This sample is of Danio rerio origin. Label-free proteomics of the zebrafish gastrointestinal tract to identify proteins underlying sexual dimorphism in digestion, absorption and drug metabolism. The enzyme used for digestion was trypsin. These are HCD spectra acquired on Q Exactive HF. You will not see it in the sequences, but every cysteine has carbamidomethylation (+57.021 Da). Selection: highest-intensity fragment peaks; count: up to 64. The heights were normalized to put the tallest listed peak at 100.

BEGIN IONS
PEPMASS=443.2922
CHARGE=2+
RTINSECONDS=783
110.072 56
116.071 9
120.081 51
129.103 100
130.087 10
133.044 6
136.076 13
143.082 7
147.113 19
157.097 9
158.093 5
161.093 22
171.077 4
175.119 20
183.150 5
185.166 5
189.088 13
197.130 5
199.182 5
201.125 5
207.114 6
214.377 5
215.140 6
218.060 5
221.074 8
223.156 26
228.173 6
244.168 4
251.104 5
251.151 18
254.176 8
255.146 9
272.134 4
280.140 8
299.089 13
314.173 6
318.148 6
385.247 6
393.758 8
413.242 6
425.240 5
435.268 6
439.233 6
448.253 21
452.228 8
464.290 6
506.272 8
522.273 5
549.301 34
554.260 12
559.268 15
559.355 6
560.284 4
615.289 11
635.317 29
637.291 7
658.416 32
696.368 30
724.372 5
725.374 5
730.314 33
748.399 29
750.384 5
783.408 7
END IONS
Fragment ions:
- y1, 147.113
- y5, 559.355
- y6, 658.416
- y7 2+, 393.758
- b2, 228.173
- y1-H2O, 129.103
- y1-NH3, 130.087
- y7-NH3 2+, 385.247
ID: VKVVDVVK
Posterior probability: 90%
Mods: none
Elemental formula: C41H76N10O11
Theoretical neutral mass: 884.5695 Da
Error: +0.4 ppm
Explained intensity: 22%
Bonds covered: 4 of 7
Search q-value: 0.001
From protein: Apolipoprotein Bb, tandem duplicate 1 isoform X1 (apobb.1, A0A8M2B7H0)
Taxon: Danio rerio
Another precursor seems to contribute: TSFTSVSR/2 at m/z 442.73, with y1 175.119, b2 189.088, y4 448.253, y5 549.301, y6 696.368, y7 783.408